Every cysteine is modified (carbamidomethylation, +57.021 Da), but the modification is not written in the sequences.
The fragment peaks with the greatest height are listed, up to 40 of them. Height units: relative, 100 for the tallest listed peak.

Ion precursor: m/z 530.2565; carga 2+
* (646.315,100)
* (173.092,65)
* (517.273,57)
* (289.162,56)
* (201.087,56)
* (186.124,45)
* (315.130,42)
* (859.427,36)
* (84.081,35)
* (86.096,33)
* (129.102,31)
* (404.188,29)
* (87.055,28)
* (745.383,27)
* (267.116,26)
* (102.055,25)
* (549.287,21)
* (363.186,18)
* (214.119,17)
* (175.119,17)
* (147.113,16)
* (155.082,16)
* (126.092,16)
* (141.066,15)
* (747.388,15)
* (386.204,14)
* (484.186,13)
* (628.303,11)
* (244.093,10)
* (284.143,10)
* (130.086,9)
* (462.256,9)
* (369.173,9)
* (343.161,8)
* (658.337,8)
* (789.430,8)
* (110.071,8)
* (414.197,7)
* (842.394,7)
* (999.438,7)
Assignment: AENVEIDGGR
Match confidence: 99%
PTMs: none; Chemical formula: C42H70N14O18; Explained intensity: 71%; Residues whose order the peaks leave open: A1-E2
Ion assignments:
* (646.315,100) [y(6)+]
* (173.092,65) [a(2)+]
* (517.273,57) [y(5)+]
* (289.162,56) [y(3)+]
* (201.087,56) [b(2)+]
* (186.124,45) [int(NV-CO)]
* (315.130,42) [b(3)+]
* (859.427,36) [y(8)+]
* (84.081,35) [unassigned]
* (86.096,33) [imm. L/I]
* (129.102,31) [unassigned]
* (404.188,29) [y(4)+]
* (87.055,28) [imm. N]
* (745.383,27) [y(7)+]
* (267.116,26) [unassigned]
* (102.055,25) [imm. E]
* (549.287,21) [unassigned]
* (363.186,18) [unassigned]
* (214.119,17) [int(NV)]
* (175.119,17) [y(1)+]
* (147.113,16) [unassigned]
* (155.082,16) [unassigned]
* (126.092,16) [unassigned]
* (141.066,15) [unassigned]
* (747.388,15) [unassigned]
* (386.204,14) [a(4)+]
* (484.186,13) [unassigned]
* (628.303,11) [y(6)-H2O+]
* (244.093,10) [int(EN)]
* (284.143,10) [unassigned]
* (130.086,9) [unassigned]
* (462.256,9) [unassigned]
* (369.173,9) [unassigned]
* (343.161,8) [int(ENV)]
* (658.337,8) [unassigned]
* (789.430,8) [unassigned]
* (110.071,8) [unassigned]
* (414.197,7) [b(4)+]
* (842.394,7) [y(8)-NH3+]
* (999.438,7) [unassigned]

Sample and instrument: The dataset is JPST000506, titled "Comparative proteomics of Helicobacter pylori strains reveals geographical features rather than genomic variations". Conditions of this sample: organism: Helicobacter pylori. Proteins were digested with trypsin.